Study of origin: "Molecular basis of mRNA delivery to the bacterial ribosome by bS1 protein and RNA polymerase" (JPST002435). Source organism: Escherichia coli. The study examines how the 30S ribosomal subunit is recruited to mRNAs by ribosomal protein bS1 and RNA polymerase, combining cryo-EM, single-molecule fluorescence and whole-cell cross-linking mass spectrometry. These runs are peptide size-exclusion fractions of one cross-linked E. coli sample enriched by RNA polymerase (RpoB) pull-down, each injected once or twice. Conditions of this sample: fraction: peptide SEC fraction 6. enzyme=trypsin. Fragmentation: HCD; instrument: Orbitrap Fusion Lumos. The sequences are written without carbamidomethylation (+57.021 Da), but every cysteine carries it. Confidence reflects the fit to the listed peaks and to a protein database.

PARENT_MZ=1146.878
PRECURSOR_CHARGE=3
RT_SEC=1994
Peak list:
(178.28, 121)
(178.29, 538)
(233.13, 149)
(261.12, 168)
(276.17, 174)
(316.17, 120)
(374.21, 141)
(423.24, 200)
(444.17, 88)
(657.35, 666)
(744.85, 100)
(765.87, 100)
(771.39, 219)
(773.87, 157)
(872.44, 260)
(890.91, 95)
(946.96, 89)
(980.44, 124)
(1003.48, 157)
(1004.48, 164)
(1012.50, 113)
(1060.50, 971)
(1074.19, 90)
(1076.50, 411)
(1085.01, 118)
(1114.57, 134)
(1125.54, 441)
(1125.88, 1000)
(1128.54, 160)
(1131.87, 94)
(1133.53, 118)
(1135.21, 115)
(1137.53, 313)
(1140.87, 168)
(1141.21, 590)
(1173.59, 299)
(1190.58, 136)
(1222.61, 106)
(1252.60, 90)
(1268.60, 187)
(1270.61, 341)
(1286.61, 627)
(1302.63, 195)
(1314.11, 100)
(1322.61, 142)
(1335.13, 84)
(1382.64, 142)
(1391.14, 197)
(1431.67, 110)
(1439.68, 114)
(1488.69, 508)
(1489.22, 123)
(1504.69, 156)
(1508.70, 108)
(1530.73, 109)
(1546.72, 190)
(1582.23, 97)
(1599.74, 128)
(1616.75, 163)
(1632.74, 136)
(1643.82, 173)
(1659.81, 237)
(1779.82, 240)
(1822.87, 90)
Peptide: MLAM(ox)VLHGMQGTPYIYQGEEIGMTNPHFTR, highly likely, 90% / M(ox)LAMVLHGMQGTPYIYQGEEIGMTNPHFTR, less likely, 5%
Theoretical neutral mass: 3437.6029 Da
Bonds covered: 19 of 29
Taxon: Escherichia coli
Neutral mass: 3437.612 Da
Order not fixed by the main ion series: M1-A3, M4-L6, G8-Q10, G11-T12, P13-Y14, P26-H27, T29-R30
Matched peaks, taking the likeliest candidate: y2 at 276.17, y3 at 423.24, y5 at 657.35, y6 at 771.39, y7 at 872.44, y8 at 1003.48, y9 at 1060.50, y10 at 1173.59, y11 at 1302.63, y12 at 1431.67, y13 at 1488.69, y13++ at 744.85, y14 at 1616.75, y15 at 1779.82, y16++ at 946.96, y23++ at 1314.11, y24++ at 1382.64, b3 at 316.17, b10 at 1128.54, b12 at 1286.61, b14 at 1546.72, b14++ at 773.87, b15 at 1659.81, b16 at 1822.87, b18++ at 1004.48, b20++ at 1133.53, b27++ at 1508.70, b28++ at 1582.23, y14-NH3 at 1599.74, b12-CH4SO at 1222.61, b12-H2O at 1268.60, precursor-CH4SO+++ at 1125.54, precursor-H2O+++ at 1140.87, precursor-NH3+++ at 1141.21, internal-PY-CO at 233.13, internal-PY at 261.12, internal-PYI at 374.21, internal-QGEE at 444.17, precursor-CH4SO+++ 13C at 1125.88